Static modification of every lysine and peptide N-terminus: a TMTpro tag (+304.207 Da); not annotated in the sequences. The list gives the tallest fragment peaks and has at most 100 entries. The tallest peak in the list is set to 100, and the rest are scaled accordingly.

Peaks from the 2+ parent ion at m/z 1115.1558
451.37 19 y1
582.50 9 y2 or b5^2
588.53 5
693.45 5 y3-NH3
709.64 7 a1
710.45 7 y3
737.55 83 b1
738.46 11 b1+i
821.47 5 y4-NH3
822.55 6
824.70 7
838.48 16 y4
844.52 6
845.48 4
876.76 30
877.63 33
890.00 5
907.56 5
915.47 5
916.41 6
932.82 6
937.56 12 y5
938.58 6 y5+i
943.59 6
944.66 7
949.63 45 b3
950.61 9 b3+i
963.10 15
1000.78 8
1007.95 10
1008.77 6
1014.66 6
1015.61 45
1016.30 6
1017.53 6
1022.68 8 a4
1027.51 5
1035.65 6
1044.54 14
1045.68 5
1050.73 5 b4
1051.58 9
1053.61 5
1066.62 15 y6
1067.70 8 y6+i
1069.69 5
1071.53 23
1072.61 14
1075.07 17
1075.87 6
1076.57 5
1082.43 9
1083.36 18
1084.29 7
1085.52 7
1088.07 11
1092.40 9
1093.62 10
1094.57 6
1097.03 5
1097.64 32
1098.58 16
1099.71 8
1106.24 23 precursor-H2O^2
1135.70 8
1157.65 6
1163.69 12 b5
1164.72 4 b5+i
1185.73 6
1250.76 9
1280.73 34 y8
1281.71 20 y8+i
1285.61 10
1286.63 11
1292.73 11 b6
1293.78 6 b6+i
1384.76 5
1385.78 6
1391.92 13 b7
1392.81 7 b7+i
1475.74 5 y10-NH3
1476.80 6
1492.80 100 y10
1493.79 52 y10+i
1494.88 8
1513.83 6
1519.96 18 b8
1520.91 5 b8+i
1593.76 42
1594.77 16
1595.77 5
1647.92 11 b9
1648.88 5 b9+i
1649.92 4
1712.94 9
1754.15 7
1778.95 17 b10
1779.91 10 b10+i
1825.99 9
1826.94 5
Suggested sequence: KPDTIEVQQMK
ID confidence: very strong, 99%
Also possible: -
Modified residues: only the fixed ones; Calculated monoisotopic mass: 2228.3020 Da; Mass error: -2.2 ppm; Cleavages seen: 9 of 10

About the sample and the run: Sample: Homo sapiens. Experimental condition: strain: HEK293T; material: cultured cells; extract: AHA-labelled newly synthesized proteins, streptavidin enrichment. Proteins were cut into peptides with trypsin. Instrument used: Orbitrap Fusion Lumos. Fragmentation used: CID. Fragment m/z values are accurate only to about 0.5.